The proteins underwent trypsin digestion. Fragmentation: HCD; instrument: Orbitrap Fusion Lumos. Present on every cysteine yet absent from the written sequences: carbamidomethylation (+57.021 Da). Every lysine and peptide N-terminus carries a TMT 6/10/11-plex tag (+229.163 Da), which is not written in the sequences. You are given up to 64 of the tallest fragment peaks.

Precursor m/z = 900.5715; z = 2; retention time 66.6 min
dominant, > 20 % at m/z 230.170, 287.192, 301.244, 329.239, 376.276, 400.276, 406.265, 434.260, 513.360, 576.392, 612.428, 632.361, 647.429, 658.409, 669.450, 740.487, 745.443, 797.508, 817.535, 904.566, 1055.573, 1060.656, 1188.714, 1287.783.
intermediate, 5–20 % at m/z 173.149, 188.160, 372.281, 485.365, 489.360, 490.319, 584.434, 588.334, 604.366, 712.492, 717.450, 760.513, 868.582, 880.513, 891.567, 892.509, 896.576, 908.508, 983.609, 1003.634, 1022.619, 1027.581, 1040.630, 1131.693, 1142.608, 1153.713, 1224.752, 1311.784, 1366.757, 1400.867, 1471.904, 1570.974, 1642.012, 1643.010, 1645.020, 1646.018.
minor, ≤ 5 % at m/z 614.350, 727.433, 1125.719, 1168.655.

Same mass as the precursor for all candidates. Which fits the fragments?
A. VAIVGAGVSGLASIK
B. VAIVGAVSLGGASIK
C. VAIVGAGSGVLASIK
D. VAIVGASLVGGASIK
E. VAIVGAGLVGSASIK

Option: A; peptide: VAIVGAGVSGLASIK.

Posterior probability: 99%
Peak annotations:
ion	m/z
intact tag	230.17
a1	301.24
b1	329.24
a2	372.28
y1	376.28
b2	400.28
a3	485.37
y2	489.36
b3	513.36
y3	576.39
a4	584.43
b4	612.43
y4	647.43
b5	669.45
a6	712.49
b6	740.49
y5	760.51
b7	797.51
y6	817.54
a8	868.58
precursor-H2O^2+	891.57
b8	896.58
y7	904.57
b9	983.61
y8	1003.63
b10-H2O	1022.62
b10	1040.63
y9	1060.66
a11	1125.72
y10	1131.69
b11	1153.71
y11	1188.71
b12	1224.75
y12	1287.78
b13	1311.78
y13	1400.87
y14	1471.90
Likely also present: GFPTIYFSPANK, 2+, precursor 900.51. Ions: b2 434.26, y2 490.32, b4 632.36, y4 658.41, b5 745.44, y6 892.51, b6 908.51, b7 1055.57, b8 1142.61, y8 1168.66, y10 1366.76